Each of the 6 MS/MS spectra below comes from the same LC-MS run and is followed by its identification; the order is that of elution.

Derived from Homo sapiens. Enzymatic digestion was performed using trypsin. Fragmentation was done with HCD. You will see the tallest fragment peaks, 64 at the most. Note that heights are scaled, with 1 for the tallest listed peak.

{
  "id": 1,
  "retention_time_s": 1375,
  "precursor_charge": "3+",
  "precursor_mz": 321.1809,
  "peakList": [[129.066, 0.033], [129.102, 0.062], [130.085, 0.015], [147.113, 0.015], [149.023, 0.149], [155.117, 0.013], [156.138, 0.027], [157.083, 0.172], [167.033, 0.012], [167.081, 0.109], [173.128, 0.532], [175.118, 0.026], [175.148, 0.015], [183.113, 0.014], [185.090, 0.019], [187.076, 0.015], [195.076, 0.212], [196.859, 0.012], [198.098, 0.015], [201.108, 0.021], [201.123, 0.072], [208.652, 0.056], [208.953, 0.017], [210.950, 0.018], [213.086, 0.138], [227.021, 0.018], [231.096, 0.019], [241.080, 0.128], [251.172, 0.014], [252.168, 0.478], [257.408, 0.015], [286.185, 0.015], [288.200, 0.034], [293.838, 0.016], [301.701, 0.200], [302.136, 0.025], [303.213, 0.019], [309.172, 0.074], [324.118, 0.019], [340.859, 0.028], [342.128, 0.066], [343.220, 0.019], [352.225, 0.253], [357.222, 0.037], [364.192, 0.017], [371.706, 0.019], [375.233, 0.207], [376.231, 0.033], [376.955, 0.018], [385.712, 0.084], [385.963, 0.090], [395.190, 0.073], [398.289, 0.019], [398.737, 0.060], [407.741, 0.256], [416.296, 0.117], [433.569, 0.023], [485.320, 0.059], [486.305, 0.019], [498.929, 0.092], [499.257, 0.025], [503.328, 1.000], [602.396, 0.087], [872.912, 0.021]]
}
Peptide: EETVSLRK
Probability correct: 99%
Close rivals: n/a
Assigned peaks:
129.102,y1-H2O
130.085,y1-NH3
147.113,y1
173.128,TV-CO internal
183.113,TV-H2O internal
201.123,TV internal
208.652,y3²⁺
231.096,a2
241.080,b2-H2O
252.168,y4²⁺
286.185,y2-NH3
301.701,y5²⁺
303.213,y2
342.128,b3-H2O
343.220,y6-H2O²⁺
352.225,y6²⁺
357.222,SLR internal
398.289,y3-H2O
407.741,y7-H2O²⁺
416.296,y3
485.320,y4-H2O
486.305,y4-NH3
503.328,y4
602.396,y5

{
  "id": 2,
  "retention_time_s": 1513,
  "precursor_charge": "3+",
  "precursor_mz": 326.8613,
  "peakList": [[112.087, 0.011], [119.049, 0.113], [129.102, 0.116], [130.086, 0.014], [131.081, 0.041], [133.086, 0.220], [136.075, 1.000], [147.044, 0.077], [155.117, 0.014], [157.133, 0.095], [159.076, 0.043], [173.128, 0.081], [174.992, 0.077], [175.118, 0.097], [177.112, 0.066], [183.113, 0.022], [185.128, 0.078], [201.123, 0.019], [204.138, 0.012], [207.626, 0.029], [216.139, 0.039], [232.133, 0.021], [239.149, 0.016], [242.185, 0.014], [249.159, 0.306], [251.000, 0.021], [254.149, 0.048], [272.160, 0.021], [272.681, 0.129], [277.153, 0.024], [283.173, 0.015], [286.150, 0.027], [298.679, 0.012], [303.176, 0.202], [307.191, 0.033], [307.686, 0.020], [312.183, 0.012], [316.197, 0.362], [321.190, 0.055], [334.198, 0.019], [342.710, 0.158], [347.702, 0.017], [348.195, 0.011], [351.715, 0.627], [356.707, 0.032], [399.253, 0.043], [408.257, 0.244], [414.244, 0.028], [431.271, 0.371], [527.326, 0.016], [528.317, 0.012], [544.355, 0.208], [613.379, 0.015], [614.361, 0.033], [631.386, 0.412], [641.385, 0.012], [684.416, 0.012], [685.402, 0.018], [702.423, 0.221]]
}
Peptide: YIASLKQR
Probability correct: 99%
Close rivals: n/a
Assigned peaks:
112.087,Imm-R-NH3
131.081,AS-CO internal
136.075,Imm-Y
157.133,IA-CO internal
159.076,AS internal
173.128,SL-CO internal
175.118,y1
183.113,SL-H2O internal
185.128,IA internal
201.123,SL internal
207.626,y3-NH3²⁺
216.139,y3²⁺
242.185,LK internal
249.159,a2
254.149,IAS-H2O internal
272.160,IAS internal
272.681,y4²⁺
277.153,b2
286.150,y2-NH3
303.176,y2
307.191,y5-H2O²⁺
307.686,y5-NH3²⁺
316.197,y5²⁺
321.190,parent-NH3³⁺
342.710,y6-H2O²⁺
351.715,y6²⁺
399.253,y7-H2O²⁺
408.257,y7²⁺
414.244,y3-NH3
431.271,y3
527.326,y4-NH3
544.355,y4
613.379,y5-H2O
614.361,y5-NH3
631.386,y5
684.416,y6-H2O
685.402,y6-NH3
702.423,y6

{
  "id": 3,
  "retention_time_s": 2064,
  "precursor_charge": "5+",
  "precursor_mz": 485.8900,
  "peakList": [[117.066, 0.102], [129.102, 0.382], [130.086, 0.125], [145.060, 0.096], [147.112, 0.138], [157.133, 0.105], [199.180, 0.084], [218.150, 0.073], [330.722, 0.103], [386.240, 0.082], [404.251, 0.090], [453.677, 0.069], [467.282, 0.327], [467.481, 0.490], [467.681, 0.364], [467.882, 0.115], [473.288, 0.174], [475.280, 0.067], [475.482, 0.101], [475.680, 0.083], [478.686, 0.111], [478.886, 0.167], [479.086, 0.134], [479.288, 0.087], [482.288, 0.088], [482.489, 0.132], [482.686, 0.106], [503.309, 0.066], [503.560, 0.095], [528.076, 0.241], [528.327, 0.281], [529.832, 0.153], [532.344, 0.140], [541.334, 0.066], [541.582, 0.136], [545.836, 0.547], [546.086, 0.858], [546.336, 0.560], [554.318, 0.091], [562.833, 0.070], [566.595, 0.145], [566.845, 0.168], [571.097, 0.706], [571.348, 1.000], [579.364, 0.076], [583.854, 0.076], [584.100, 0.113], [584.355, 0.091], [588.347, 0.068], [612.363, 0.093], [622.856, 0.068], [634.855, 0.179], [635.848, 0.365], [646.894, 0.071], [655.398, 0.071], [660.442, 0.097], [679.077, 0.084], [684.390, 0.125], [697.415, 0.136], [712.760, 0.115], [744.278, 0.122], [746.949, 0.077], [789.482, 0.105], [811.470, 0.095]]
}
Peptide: GSTAVGVRGRDIVVLGVEKKSVAK
Probability correct: 90%
Close rivals: n/a
Assigned peaks:
117.066,a2
129.102,y1-H2O
130.086,y1-NH3
145.060,b2
147.112,y1
218.150,y2
330.722,y6²⁺
386.240,y4-H2O
404.251,y4
473.288,y9²⁺
482.288,parent-H2O⁵⁺
482.489,parent-NH3⁵⁺
482.686,parent-NH3⁵⁺ iso1
529.832,y10²⁺
532.344,y5
579.364,y11²⁺
634.855,b13²⁺
660.442,y6
684.390,b14²⁺
789.482,y7

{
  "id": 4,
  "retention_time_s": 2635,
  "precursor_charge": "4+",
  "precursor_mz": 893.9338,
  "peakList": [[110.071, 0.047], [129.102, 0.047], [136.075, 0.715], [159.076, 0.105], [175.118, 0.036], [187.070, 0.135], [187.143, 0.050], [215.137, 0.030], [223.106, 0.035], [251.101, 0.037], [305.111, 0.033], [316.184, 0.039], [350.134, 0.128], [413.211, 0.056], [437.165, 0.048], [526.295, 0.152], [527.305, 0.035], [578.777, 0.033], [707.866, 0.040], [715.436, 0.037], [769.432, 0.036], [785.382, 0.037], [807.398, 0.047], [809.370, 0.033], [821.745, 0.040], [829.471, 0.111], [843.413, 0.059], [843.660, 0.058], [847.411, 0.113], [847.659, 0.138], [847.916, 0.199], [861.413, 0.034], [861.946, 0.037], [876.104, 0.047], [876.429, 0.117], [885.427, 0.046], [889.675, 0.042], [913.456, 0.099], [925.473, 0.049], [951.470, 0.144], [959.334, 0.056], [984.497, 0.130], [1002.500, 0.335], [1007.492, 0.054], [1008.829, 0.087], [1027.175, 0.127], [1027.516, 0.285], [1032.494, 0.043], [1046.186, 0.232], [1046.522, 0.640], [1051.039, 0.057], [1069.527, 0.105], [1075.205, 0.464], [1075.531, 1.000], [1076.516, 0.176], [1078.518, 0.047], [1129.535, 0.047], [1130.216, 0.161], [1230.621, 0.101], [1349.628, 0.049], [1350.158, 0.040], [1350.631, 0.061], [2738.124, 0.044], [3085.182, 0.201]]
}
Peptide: DAYSGGAVNLYHVREDGWIRVSSDNVADLHEK
Probability correct: 90%
Close rivals: n/a
Assigned peaks:
110.071,Imm-H
129.102,y1-H2O
136.075,Imm-Y
159.076,a2
187.070,b2
350.134,b3
413.211,y3
437.165,b4
526.295,y4
847.411,y30⁴⁺
847.659,y30⁴⁺ iso1
847.916,y30⁴⁺ iso2
876.429,y15-NH3²⁺
889.675,parent-NH3⁴⁺
913.456,y16²⁺
925.473,y8
951.470,y24³⁺
984.497,y25³⁺
1027.175,y27³⁺
1027.516,y27³⁺ iso1
1046.186,y28³⁺
1046.522,y28³⁺ iso1
1075.205,y29³⁺
1075.531,y29³⁺ iso1
1129.535,y30³⁺

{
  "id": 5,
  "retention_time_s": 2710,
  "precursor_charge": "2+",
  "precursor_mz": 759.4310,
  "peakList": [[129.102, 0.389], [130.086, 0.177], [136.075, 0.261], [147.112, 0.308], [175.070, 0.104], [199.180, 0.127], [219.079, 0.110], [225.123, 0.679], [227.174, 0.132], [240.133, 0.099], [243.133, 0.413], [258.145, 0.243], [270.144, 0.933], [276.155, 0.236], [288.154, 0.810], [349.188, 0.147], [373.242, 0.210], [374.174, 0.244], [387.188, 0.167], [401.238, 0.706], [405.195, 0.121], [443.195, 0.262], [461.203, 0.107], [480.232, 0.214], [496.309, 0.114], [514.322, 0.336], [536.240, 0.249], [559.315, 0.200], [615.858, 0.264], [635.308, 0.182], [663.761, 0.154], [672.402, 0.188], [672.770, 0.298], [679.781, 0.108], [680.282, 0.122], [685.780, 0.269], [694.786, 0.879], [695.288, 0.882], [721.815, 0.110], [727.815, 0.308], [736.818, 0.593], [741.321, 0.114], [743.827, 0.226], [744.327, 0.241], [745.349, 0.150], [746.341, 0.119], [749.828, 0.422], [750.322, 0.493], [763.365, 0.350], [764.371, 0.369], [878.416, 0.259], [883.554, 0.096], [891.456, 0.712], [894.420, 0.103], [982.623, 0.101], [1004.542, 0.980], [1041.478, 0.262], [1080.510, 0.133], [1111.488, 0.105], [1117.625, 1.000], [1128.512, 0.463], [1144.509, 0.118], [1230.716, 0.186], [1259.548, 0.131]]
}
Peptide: SSLIILKQVMEEK
Probability correct: 99%
Close rivals: n/a
Assigned peaks:
129.102,y1-H2O
130.086,y1-NH3
147.112,y1
175.070,b2
199.180,LI-CO internal
227.174,LI internal
258.145,y2-H2O
270.144,b3-H2O
276.155,y2
288.154,b3
373.242,a4
387.188,y3-H2O
401.238,b4
405.195,y3
496.309,b5-H2O
514.322,b5
536.240,y4
559.315,y9²⁺
615.858,y10²⁺
635.308,y5
672.402,y11²⁺
745.349,y6-H2O
746.341,y6-NH3
763.365,y6
883.554,b8
891.456,y7
982.623,b9
1004.542,y8
1117.625,y9
1230.716,y10

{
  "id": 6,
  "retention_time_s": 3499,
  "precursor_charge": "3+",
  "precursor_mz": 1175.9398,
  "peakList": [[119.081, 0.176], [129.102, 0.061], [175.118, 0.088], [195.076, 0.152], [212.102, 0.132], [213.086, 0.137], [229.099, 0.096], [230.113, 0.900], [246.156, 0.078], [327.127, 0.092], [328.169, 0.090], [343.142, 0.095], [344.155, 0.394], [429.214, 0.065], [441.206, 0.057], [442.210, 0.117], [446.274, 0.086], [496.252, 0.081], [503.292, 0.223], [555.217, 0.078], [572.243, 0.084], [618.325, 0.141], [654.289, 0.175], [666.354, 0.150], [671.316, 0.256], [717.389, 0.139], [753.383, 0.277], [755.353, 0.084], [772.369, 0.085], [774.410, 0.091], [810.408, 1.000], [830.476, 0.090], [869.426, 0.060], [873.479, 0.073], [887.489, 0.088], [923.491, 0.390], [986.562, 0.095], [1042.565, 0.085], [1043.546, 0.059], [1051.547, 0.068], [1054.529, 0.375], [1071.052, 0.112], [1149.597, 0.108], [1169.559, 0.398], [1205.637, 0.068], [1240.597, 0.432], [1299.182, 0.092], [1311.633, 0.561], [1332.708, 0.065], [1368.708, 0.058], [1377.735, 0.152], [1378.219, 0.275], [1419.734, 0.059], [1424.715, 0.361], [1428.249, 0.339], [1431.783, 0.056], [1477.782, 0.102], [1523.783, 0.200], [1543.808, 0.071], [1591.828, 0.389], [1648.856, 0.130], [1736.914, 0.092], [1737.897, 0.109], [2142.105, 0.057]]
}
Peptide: TQNPMVTGTSVLGVKFEGGVVIAADMLGSYGSLAR
Probability correct: 99%
Close rivals: n/a
Assigned peaks:
175.118,y1
212.102,b2-H2O
213.086,b2-NH3
229.099,PM internal
230.113,b2
246.156,y2
327.127,b3-NH3
328.169,PMV internal
343.142,NPM internal
344.155,b3
429.214,PMVT internal
441.206,b4
442.210,NPMV internal
446.274,y4
503.292,y5
555.217,b5-NH3
572.243,b5
654.289,b6-NH3
666.354,y6
671.316,b6
753.383,y7
772.369,b7
810.408,y8
923.491,y9
1051.547,b21²⁺
1054.529,y10
1071.052,y21²⁺
1169.559,y11
1205.637,y24²⁺
1240.597,y12
1311.633,y13
1377.735,y28²⁺
1378.219,b28-H2O²⁺
1419.734,y29-NH3²⁺
1424.715,y14
1428.249,y29²⁺
1477.782,y30²⁺
1523.783,y15
1591.828,y32²⁺
1648.856,y33²⁺